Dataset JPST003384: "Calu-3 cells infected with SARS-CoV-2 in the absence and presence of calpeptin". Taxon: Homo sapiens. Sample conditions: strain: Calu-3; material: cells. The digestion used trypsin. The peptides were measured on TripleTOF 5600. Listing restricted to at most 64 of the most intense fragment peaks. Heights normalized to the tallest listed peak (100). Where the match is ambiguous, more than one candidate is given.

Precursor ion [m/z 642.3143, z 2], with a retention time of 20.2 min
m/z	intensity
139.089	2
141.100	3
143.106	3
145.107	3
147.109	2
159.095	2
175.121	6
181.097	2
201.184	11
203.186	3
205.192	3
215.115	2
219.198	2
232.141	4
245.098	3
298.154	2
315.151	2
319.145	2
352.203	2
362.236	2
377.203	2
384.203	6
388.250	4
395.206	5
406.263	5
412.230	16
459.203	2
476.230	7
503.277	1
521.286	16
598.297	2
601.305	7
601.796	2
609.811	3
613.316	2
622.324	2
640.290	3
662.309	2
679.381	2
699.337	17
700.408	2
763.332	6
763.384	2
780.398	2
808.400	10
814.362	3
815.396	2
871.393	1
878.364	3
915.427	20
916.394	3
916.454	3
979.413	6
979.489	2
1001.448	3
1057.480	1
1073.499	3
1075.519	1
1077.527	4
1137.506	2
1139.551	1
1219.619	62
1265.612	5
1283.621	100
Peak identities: y1 175.12 | y2 232.14 | y4 476.23 | y7 763.33 | y8 878.36 | b1 406.26 | b2 521.29 | b3 622.32 | b5 808.40 | y2-NH3 215.12 | y4-CH4SO 412.23 | y4-NH3 459.20 | y6-CH4SO 598.30 | b2-H2O 503.28 | precursor 1283.62
Candidate: [+304.2054]-TDTGEPM[+15.9949]GR
Posterior probability: 0.99
Also possible: -
PTMs: an iTRAQ 8-plex tag on the N-terminus and oxidation on M7
Formula: C44[13C]7H86N15[15N]O20S
Matched intensity: 44%
Cleavages seen: 6 of 8
Protein match: Heat shock protein HSP 90-alpha (HSP90AA1, P07900)
Precursor neutral mass: 1282.614 Da